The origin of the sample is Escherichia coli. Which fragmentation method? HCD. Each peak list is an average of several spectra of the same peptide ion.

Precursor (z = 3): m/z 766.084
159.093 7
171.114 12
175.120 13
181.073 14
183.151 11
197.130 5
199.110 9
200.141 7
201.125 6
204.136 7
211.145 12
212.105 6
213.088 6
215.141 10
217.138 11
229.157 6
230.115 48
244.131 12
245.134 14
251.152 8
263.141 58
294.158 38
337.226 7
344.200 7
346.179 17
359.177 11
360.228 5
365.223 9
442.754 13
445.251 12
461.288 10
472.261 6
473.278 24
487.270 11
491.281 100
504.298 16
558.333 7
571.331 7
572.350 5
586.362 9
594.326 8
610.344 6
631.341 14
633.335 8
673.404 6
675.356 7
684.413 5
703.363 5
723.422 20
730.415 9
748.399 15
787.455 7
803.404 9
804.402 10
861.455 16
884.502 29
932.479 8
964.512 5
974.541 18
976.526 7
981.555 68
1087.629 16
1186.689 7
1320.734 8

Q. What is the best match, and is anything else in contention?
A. {"MLNIVLYEPEIPPNTGNIIR": "near certain, 99%"}

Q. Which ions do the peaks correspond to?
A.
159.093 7 ?
171.114 12 ?
175.120 13 y1
181.073 14 ?
183.151 11 ?
197.130 5 ?
199.110 9 ?
200.141 7 ?
201.125 6 ?
204.136 7 ?
211.145 12 ?
212.105 6 ?
213.088 6 ?
215.141 10 ?
217.138 11 a2
229.157 6 ?
230.115 48 ?
244.131 12 ?
245.134 14 b2
251.152 8 ?
263.141 58 ?
294.158 38 ?
337.226 7 ?
344.200 7 ?
346.179 17 ?
359.177 11 b3
360.228 5 ?
365.223 9 ?
442.754 13 y8²⁺
445.251 12 ?
461.288 10 ?
472.261 6 b4
473.278 24 ?
487.270 11 ?
491.281 100 y9²⁺
504.298 16 ?
558.333 7 ?
571.331 7 b5
572.350 5 y5
586.362 9 ?
594.326 8 ?
610.344 6 ?
631.341 14 ?
633.335 8 ?
673.404 6 y6
675.356 7 ?
684.413 5 b6
703.363 5 ?
723.422 20 ?
730.415 9 ?
748.399 15 ?
787.455 7 y7
803.404 9 ?
804.402 10 ?
861.455 16 ?
884.502 29 y8
932.479 8 ?
964.512 5 ?
974.541 18 ?
976.526 7 b8
981.555 68 y9
1087.629 16 ?
1186.689 7 ?
1320.734 8 y12

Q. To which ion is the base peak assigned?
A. The annotation at m/z 491.281 is y9²⁺, which stands for the last 9 residues (PPNTGNIIR), charge 2+.

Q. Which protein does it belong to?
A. tRNA (cytidine(34)-2'-O)-methyltransferase (trmL, P0AGJ7), residues 1 to 20.